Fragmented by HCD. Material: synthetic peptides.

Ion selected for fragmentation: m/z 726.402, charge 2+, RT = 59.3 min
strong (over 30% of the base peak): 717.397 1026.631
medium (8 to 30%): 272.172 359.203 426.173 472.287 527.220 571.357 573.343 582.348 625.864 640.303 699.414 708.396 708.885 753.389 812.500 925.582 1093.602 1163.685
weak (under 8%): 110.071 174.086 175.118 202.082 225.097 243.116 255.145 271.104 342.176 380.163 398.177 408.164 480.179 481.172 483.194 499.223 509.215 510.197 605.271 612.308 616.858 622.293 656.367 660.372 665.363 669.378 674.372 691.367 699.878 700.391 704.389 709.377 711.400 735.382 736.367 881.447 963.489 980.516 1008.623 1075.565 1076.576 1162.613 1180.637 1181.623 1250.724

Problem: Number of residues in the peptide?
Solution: 13 residues in total.

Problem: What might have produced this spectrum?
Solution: {"NSSHTLLQVLSPR": "99%"}

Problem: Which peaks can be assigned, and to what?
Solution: 175.118 y1, 272.172 y2, 359.203 y3, 472.287 y4, 571.357 y5, 699.414 y6, 812.500 y7, 925.582 y8, 1026.631 y9, 1163.685 y10, 582.348 y10^2+, 1250.724 y11, 625.864 y11^2+, 669.378 y12^2+, 202.082 b2, 426.173 b4, 527.220 b5, 640.303 b6, 753.389 b7, 881.447 b8, 980.516 b9, 1093.602 b10, 1180.637 b11, 255.145 y2-NH3, 342.176 y3-NH3, 1008.623 y9-H2O, 573.343 y10-H2O^2+, 616.858 y11-H2O^2+, 660.372 y12-H2O^2+, 271.104 b3-H2O, 408.164 b4-H2O, 509.215 b5-H2O, 510.197 b5-NH3, 622.293 b6-H2O, 735.382 b7-H2O, 736.367 b7-NH3, 963.489 b9-NH3, 1076.576 b10-NH3, 1162.613 b11-H2O, 174.086 a2, 398.177 a4, 499.223 a5, 612.308 a6, 717.397 precursor-H2O^2+, 225.097 internal-SH, 110.071 imm. H

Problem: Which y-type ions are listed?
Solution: y1, y2, y3, y4, y5, y6, y7, y8, y9, y10, y11 and y12.

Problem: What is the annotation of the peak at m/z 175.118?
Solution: m/z 175.118 is assigned as y1, that is, the last residue (R), charge 1+.

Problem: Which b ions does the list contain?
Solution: b2, b4, b5, b6, b7, b8, b9, b10 and b11.